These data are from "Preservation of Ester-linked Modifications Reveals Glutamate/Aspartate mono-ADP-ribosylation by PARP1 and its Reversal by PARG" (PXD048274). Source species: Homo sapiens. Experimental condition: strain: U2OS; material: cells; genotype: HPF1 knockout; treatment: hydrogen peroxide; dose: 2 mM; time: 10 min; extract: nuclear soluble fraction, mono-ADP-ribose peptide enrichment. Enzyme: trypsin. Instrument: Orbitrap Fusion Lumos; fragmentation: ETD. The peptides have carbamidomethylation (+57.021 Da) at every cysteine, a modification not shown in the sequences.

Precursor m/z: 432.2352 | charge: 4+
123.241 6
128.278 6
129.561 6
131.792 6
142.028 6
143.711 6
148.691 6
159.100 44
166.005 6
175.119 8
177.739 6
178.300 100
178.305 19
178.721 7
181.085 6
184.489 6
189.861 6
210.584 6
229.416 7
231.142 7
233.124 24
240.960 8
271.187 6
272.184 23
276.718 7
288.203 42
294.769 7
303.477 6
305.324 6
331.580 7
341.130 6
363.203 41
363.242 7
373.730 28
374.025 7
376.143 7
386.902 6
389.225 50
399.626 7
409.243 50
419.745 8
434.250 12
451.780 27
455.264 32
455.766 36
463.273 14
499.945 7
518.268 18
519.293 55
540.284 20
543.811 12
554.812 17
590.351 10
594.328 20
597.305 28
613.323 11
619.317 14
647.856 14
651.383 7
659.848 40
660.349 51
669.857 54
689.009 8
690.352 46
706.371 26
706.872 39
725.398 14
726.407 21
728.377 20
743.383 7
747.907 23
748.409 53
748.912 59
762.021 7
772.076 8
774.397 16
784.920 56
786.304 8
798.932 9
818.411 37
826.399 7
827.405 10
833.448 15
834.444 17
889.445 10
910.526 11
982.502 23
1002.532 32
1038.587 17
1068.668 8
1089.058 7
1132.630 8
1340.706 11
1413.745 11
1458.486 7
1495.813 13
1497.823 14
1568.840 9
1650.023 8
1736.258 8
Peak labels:
- 175.119: y1
- 288.203: y2
- 613.323: y5
- 159.100: z1
- 272.184: z2
- 409.243: z3
- 540.284: z4
- 597.305: z5
- 725.398: z6
- 363.203: z6++
- 419.745: z7++
- 455.264: z8++
- 519.293: z9++
- 554.812: z10++
- 669.857: z12++
- 747.907: z13++
- 233.124: c2
- 389.225: c3
- 518.268: c4
- 619.317: c5
- 690.352: c6
- 818.411: c7
- 889.445: c8
- 1002.532: c9
- 594.328: c11++
- 659.848: c12++
- 728.377: c13++
- 1568.840: c14
- 784.920: c14++
- 726.407: z6+H
- 910.526: z8+H
- 1038.587: z9+H
- 1495.813: z13+H
- 455.766: z8++ M+1
- 660.349: c12++ M+1
Sequence: NTRETAQAIKGMHIR - confident, 99%
PTMs: none | Molecular formula: C71H124N26O22S | Theoretical neutral mass: 1724.9104 Da | Error: +0.7 ppm | Source protein: Large ribosomal subunit protein uL22 (RPL17, P18621) | Position in protein: 28-42 | Organism: Homo sapiens | Neutral mass: 1724.912 Da | Residues whose order the peaks leave open: N1-T2